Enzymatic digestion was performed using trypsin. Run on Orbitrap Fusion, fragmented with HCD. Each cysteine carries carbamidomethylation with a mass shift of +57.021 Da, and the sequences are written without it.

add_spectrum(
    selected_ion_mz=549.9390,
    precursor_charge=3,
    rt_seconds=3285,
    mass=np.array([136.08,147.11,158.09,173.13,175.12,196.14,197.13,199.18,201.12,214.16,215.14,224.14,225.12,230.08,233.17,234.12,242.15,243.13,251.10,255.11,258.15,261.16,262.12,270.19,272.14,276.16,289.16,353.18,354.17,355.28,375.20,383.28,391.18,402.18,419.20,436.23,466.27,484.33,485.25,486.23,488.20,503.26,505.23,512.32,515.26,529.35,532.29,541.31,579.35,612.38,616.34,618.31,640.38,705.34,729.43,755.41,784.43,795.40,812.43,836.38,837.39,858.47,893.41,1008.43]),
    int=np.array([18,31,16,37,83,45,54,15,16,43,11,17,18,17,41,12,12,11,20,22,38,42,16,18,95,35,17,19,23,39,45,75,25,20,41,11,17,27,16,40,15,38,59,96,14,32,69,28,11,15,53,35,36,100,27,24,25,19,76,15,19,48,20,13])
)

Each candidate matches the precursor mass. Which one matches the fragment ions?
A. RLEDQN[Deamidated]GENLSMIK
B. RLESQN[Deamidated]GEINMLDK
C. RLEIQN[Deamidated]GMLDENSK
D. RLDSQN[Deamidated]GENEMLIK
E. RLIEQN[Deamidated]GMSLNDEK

RLIEQN[Deamidated]GMSLNDEK, labeled E.

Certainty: 0.99
Fragment ions:
- 147.11: y1
- 258.15: y2-H2O
- 270.19: b2
- 276.16: y2
- 355.28: a3
- 383.28: b3
- 391.18: y3
- 484.33: a4
- 488.20: y4-NH3
- 505.23: y4
- 512.32: b4
- 612.38: a5
- 618.31: y5
- 640.38: b5
- 705.34: y6
- 755.41: b6
- 784.43: a7
- 795.40: b7-NH3
- 812.43: b7
- 836.38: y7
- 893.41: y8
- 1008.43: y9